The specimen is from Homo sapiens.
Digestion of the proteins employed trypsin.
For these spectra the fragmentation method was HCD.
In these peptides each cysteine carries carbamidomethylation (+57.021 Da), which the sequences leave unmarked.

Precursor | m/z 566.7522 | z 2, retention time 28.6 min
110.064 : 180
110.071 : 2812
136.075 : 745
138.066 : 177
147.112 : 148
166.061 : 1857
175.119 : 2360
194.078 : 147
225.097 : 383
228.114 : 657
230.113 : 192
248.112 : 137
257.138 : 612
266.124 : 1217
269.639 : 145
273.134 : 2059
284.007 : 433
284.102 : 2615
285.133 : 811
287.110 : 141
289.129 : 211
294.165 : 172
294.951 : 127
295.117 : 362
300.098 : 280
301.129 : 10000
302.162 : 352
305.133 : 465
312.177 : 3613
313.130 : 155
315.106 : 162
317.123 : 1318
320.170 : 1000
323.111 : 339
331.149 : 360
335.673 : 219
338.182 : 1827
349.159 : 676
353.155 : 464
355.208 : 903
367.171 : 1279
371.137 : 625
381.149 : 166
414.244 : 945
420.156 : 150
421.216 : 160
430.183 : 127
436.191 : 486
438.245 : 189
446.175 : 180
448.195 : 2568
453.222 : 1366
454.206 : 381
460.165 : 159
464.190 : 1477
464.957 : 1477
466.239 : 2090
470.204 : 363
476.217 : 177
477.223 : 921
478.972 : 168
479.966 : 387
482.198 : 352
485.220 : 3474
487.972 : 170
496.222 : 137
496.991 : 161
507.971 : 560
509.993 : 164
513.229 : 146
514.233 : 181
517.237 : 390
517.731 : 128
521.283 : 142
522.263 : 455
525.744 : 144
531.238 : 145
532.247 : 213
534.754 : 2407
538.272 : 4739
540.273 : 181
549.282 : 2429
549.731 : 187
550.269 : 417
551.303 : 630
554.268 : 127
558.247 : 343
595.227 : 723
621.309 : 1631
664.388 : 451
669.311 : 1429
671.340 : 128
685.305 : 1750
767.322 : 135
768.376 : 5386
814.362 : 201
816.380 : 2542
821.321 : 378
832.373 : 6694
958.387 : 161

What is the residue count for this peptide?
The peptide is 8 residues long.

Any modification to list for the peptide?
Yes - oxidation on M4.

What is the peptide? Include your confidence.
- YHFM(+15.99)PEHR - 99%

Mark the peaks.
110.071 Imm-H, 136.075 Imm-Y, 175.119 y1, 257.138 internal HF-CO, 269.639 y4²⁺, 273.134 a2, 285.133 internal HF, 294.165 y2-H2O, 301.129 b2, 312.177 y2, 430.183 b3-H2O, 448.195 b3, 453.222 y7-CH4SO²⁺, 476.217 y7-H2O²⁺, 485.220 y7²⁺, 534.754 parent-CH4SO²⁺, 538.272 y4, 595.227 b4, 621.309 y5-CH4SO, 685.305 y5, 768.376 y6-CH4SO, 814.362 y6-H2O, 821.321 b6, 832.373 y6, 958.387 b7

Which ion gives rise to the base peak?
The peak at m/z 301.129 is b2: the first 2 residues (YH), charge 1+.